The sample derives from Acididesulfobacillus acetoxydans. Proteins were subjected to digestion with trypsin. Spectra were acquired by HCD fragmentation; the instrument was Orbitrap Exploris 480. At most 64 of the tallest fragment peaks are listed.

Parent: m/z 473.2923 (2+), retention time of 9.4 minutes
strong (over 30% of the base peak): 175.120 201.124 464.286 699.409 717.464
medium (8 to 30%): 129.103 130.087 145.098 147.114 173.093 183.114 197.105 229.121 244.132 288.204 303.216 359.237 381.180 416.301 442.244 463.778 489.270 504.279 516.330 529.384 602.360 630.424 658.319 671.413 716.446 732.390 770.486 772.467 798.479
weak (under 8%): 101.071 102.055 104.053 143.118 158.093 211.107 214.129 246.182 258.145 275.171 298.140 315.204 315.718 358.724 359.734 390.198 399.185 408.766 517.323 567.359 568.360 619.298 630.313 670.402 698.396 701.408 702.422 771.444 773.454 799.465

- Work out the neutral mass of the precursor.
  The neutral mass is 944.570 Da, from (m/z − 1.00728) × 2.

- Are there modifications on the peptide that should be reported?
  No, none to report.

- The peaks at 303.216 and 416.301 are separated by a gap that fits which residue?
  The gap is 113.085, which matches leucine or isoleucine (L/I), residue mass 113.084.

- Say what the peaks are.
  175.12 y1 | 303.22 y2 | 416.30 y3 | 529.38 y4 | 630.42 y5 | 315.72 y5++ | 717.46 y6 | 359.24 y6++ | 408.77 y7++ | 229.12 b2 | 158.09 y1-NH3 | 211.11 b2-H2O | 298.14 b3-H2O | 399.19 b4-H2O | 102.06 a1 | 201.12 a2 | 464.29 p-H2O++

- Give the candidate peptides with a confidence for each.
  EVSTLIKR (confidence 99%)

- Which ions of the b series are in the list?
  b2.

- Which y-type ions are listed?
  y1, y2, y3, y4, y5, y6 and y7.

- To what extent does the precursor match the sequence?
  Theoretical m/z = 473.2900, thus error = +4.8 ppm.